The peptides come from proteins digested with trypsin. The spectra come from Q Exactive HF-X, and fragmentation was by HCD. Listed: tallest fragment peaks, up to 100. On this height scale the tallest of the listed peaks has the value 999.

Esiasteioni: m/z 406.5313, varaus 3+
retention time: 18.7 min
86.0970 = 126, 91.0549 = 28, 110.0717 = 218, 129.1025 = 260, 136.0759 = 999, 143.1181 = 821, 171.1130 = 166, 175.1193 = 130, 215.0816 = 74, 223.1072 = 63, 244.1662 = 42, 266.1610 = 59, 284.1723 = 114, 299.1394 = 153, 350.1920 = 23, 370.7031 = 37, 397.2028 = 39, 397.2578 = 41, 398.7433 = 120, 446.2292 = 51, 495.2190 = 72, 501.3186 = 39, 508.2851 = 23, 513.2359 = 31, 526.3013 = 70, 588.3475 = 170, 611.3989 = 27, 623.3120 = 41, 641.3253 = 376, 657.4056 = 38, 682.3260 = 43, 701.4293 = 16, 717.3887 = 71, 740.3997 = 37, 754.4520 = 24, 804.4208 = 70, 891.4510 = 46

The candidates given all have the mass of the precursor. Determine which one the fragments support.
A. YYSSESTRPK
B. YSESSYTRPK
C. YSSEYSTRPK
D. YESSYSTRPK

Answer: A
Matched b and y ions stand at 7 for A, 2 for B, 3 for C and 3 for D.

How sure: 99%
Annotation: y1-H2O 129.10; imm(Y) 136.08; y2 244.17; a2 299.14; y6-H2O++ 350.19; y8++ 446.23; y4 501.32; y5 588.35; y6 717.39; y7 804.42; y8 891.45